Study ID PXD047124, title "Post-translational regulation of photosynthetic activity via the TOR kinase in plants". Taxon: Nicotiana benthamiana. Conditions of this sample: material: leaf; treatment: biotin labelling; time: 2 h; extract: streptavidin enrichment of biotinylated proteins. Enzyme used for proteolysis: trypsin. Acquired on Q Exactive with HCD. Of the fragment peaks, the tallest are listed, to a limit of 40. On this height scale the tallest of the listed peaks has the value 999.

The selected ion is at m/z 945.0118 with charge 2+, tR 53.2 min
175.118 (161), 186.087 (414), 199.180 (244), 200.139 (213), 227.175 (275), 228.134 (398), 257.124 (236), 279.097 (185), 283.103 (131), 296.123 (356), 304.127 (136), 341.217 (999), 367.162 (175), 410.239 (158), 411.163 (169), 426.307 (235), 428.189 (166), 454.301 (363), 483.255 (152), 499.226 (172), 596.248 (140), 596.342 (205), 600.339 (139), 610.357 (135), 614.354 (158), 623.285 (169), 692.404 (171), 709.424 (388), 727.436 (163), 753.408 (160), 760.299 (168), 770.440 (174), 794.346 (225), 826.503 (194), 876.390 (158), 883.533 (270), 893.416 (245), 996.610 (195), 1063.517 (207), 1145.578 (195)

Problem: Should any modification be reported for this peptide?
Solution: None to report.

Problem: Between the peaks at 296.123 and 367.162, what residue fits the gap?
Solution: Observed difference: 71.039. Matching residue: alanine (A). Residue mass: 71.037.

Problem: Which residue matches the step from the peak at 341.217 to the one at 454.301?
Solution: Here the gap is 113.084, a match for leucine or isoleucine (L/I) with its residue mass of 113.084.

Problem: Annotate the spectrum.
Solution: 186.087: internal NA, 199.180: a2, 200.139: internal IN-CO, 227.175: b2, 228.134: internal IN, 257.124: internal AGQ, 279.097: y2-NH3, 296.123: y2, 341.217: b3, 367.162: y3, 426.307: a4, 454.301: b4, 610.357: b6-H2O, 623.285: y6, 709.424: b7-H2O, 727.436: b7, 794.346: y8, 826.503: b8, 876.390: y9-NH3, 883.533: b9, 893.416: y9, 996.610: b10, 1063.517: y11, 1145.578: y12-NH3

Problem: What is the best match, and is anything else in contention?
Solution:
1) IINISSVVGLVGNAGQANY, probability 0.99

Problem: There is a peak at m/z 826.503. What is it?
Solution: At m/z 826.503 the ion is b8, which denotes the first 8 residues (IINISSVV), charge 1+.

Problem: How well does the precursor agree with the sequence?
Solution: The calculated m/z comes out at 945.0100, for an error of +1.9 ppm.

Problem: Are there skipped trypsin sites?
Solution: Missed sites: 0.